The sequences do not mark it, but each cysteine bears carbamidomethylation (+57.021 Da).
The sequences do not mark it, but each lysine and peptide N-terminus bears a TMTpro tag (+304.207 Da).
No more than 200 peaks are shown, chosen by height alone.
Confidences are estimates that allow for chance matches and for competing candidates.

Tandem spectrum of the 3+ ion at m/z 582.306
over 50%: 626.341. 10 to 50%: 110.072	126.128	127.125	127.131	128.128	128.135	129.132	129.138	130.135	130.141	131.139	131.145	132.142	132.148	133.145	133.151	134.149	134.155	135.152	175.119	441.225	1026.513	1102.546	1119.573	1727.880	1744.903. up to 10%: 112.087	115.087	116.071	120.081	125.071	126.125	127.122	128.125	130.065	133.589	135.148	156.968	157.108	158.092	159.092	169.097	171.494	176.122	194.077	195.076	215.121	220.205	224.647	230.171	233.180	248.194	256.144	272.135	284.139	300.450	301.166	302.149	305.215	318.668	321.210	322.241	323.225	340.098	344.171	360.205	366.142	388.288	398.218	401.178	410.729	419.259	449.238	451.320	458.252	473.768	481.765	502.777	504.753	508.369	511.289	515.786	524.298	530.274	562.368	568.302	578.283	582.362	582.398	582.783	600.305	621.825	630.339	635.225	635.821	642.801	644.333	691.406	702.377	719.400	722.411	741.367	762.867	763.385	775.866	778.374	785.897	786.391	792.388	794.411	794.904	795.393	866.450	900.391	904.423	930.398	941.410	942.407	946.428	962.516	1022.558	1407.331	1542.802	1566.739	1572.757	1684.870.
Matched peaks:
175.119 y1 +R
458.252 y3 +PW
626.341 y5 +PA
741.367 y6 +D
449.238 y7 2+ +R
1026.513 y8 +E
578.283 y9 2+ +E
642.801 y10 2+ +E
719.400 b3 +REE
360.205 b3 2+
502.777 b5 2+ +ER
1119.573 b6 +D
644.333 b8 2+ +PA
785.897 b10 2+ +PW
157.108 y1-H2O
158.092 y1-NH3
344.171 y2-NH3
441.225 y3-NH3
504.753 y8-H2O 2+
702.377 b3-NH3
1102.546 b6-NH3
600.305 b7-NH3 2+
635.821 b8-NH3 2+
562.368 a2
691.406 a3
1744.903 parent
169.097 int PA
256.144 int PW-CO
272.135 int RD
284.139 int PW
401.178 int ERD
112.087 imm. R-NH3
159.092 imm. W
305.215 whole tag
126.125 reporter
126.128 reporter
127.122 reporter
127.125 reporter
127.131 reporter
128.125 reporter
128.128 reporter
128.135 reporter
129.132 reporter
129.138 reporter
130.135 reporter
130.141 reporter
131.139 reporter
131.145 reporter
132.142 reporter
132.148 reporter
133.145 reporter
133.151 reporter
134.149 reporter
134.155 reporter
135.148 reporter
135.152 reporter
176.122 y1 13C
786.391 b10 2+ 13C
Ranked matches: {"REEERDPAPWR": "99%"}
PTMs: only the fixed ones | Intensity explained: 79% | From protein: RNA-binding protein 20 (RBM20, Q5T481) | Precursor neutral mass: 1743.896 Da | Order not fixed by the main ion series: P7-A8, P9-W10

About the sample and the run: The sample was obtained from Homo sapiens. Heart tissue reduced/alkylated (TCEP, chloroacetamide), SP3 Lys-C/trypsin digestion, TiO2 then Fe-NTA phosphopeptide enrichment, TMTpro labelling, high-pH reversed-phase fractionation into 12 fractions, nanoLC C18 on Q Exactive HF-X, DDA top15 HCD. The peptides come from proteins digested with trypsin. Acquisition instrument: Q Exactive HF-X. Fragment peaks have been charge-reduced to 1+ wherever their charge could be determined.